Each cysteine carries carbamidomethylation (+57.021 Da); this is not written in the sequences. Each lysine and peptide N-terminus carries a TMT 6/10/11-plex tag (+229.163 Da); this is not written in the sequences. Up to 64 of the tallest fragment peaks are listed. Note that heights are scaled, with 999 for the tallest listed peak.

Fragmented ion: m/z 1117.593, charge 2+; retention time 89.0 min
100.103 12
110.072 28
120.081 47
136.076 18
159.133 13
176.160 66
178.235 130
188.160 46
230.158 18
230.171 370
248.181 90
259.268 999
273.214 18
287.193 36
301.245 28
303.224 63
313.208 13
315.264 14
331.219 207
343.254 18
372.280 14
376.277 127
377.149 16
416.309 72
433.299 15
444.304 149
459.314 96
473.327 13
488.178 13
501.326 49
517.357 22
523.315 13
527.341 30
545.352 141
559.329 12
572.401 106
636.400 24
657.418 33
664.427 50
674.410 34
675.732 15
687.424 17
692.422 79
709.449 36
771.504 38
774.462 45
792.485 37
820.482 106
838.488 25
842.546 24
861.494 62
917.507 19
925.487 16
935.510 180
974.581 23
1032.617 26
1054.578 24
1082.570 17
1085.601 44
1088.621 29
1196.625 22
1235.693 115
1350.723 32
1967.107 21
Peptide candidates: {"TITFQDFNLSSDLM(ox)K": "very strong, 99%"}
Calculated mass: 2233.1706 Da
Explained intensity: 56%
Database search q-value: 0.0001
Observed mass: 2233.171 Da
Fragment matches: 376.277: y1 +K | 523.315: y2 +M(ox) | 636.400: y3 +L | 925.487: y6 +SSD | 331.219: b1 +T | 444.304: b2 +I | 545.352: b3 +T | 692.422: b4 +F | 820.482: b5 +Q | 935.510: b6 +D | 1082.570: b7 +F | 1196.625: b8 +N | 459.314: y2-CH4SO | 572.401: y3-CH4SO | 687.424: y4-CH4SO | 774.462: y5-CH4SO | 861.494: y6-CH4SO | 974.581: y7-CH4SO | 1088.621: y8-CH4SO | 1235.693: y9-CH4SO | 1350.723: y10-CH4SO | 527.341: b3-H2O | 674.410: b4-H2O | 303.224: a1 | 416.309: a2 | 517.357: a3 | 664.427: a4 | 792.485: a5 | 1054.578: a7 | 1085.601: precursor-CH4SO^2 | 377.149: internal DFN | 120.081: immonium F | 230.171: intact tag

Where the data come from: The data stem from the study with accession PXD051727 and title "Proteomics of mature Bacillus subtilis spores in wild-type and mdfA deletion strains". Organism of origin: Bacillus subtilis PY79. Recorded for this sample: strain: PY79; material: mature spores; extract: high pH reversed-phase peptide fraction; fraction: 6. The proteins underwent trypsin digestion. Measurements were performed with Orbitrap Fusion as the instrument.